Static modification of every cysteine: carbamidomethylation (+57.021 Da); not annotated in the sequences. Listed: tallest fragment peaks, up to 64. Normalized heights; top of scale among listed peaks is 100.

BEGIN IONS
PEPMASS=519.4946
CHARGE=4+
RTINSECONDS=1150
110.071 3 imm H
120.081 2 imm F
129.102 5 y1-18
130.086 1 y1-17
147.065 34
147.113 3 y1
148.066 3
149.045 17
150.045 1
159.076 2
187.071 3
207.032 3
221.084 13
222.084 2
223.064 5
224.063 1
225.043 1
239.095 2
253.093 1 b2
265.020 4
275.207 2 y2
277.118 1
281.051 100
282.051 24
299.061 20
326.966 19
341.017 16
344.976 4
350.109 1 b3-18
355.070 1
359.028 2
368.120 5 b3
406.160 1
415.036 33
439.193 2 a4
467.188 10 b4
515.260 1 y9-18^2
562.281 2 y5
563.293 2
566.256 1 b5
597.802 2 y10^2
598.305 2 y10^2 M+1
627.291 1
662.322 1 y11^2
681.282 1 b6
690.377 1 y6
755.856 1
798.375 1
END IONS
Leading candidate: HDDVVDAEFEEVKGDDKK
Posterior probability: 90%
Calculated monoisotopic mass: 2073.9491 Da
Intensity explained: 13%
Measured neutral mass: 2073.949 Da

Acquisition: The sample: material: biological traces on historical clothing; extract: SDS-PAGE single band, trypsin digest. The digesting enzyme was trypsin. Acquisition was done on Orbitrap Astral.